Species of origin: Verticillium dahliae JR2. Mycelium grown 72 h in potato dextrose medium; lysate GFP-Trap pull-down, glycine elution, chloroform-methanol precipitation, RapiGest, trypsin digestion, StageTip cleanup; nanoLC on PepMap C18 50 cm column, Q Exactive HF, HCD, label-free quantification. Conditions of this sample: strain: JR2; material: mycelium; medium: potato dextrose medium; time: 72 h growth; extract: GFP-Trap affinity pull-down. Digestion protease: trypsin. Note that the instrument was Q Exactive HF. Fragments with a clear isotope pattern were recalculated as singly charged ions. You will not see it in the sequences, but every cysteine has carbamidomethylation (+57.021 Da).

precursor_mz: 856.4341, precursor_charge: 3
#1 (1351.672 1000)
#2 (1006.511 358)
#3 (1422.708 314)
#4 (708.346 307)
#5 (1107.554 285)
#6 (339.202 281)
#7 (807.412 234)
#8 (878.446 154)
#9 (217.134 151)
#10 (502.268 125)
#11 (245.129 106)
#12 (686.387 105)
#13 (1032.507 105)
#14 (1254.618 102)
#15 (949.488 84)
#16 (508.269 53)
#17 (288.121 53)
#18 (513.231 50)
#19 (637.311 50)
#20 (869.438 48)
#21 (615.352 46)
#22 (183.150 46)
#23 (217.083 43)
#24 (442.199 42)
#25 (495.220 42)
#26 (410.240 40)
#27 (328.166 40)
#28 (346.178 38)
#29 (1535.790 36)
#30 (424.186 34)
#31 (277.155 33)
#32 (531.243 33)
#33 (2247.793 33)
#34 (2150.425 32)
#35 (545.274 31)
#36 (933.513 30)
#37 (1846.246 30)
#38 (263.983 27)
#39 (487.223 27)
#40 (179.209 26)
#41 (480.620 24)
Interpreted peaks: 508.269 (y(3)); 637.311 (y(4)); 708.346 (y(5)); 807.412 (y(6)); 878.446 (y(7)); 949.488 (y(8)); 1006.511 (y(9)); 1107.554 (y(10)); 1254.618 (y(11)); 1351.672 (y(12)); 1422.708 (y(13)); 1535.790 (y(14)); 531.243 (b(6)); 869.438 (b(9)); 1032.507 (b(10)); 545.274 (y(10)-18^2+); 442.199 (b(5)-18); 513.231 (b(6)-18); 217.083 (internal-SE); 217.134 (internal-PF-28); 245.129 (internal-PF); 277.155 (internal-YI); 288.121 (internal-ASE); 328.166 (internal-PFT-18); 339.202 (internal-PLQ); 346.178 (internal-PFT); 410.240 (internal-APLQ); 502.268 (internal-PLQY); 615.352 (internal-PLQYI); 686.387 (internal-PLQYIA)
Ranking:
1. TASEAAPLQYIAPFTGAAVAEWFR [very strong]
Modifications: none
Formula: C120H175N29O34
Error: -2.0 ppm
Bonds covered: 14 of 23
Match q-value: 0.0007
Protein: ATP synthase subunit alpha (BJF96_g10129, A0A2J8E1K6)
Protein's organism: Verticillium dahliae
Neutral mass: 2566.280 Da
Residues the ladder does not order: T1-A6, P7-Q9, W22-R24